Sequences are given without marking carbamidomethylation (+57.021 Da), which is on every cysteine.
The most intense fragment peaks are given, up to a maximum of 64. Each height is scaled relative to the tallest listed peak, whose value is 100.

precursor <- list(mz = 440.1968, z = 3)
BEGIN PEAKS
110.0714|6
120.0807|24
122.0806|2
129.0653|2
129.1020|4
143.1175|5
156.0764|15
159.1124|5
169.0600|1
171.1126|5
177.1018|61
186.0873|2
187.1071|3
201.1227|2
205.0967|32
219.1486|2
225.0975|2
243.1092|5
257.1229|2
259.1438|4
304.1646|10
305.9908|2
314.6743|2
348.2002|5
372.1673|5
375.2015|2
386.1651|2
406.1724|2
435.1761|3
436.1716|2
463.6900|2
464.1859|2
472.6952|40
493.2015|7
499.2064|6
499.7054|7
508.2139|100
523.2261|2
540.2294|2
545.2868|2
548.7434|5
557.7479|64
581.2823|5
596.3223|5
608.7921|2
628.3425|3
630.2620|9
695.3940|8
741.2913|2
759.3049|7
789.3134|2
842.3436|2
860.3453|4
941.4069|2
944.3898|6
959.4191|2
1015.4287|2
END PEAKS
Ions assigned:
* 156.0764 = y1
* 243.1092 = y2
* 406.1724 = y3
* 493.2015 = y4
* 630.2620 = y5
* 759.3049 = y6
* 944.3898 = y8
* 472.6952 = y8 2+
* 1015.4287 = y9
* 508.2139 = y9 2+
* 557.7479 = y10 2+
* 372.1673 = y10 3+
* 205.0967 = b2
* 304.1646 = b3
* 375.2015 = b4
* 225.0975 = y2-H2O
* 741.2913 = y6-H2O
* 435.1761 = y7-H2O 2+
* 463.6900 = y8-H2O 2+
* 464.1859 = y8-NH3 2+
* 499.2064 = y9-H2O 2+
* 499.7054 = y9-NH3 2+
* 548.7434 = y10-H2O 2+
* 177.1018 = a2
* 129.0653 = internal AG
* 143.1175 = internal VA-CO
* 171.1126 = internal VA
* 186.0873 = internal GQ
* 257.1229 = internal AGQ
* 386.1651 = internal AGQE
* 110.0714 = immonium H
* 120.0807 = immonium F
Sequences that fit:
  GFVAGQEHSYSH, probability 99%
Modified residues: none
Elemental formula: C58H79N17O19
Bond coverage: 9 of 11
Source protein: Max dimerization protein 3 (MXD3, Q9BW11)
Residues: 189-200
Residues the ladder does not order: G1-F2, G5-Q6

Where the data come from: Sample organism: Homo sapiens. How were the ions fragmented? By HCD.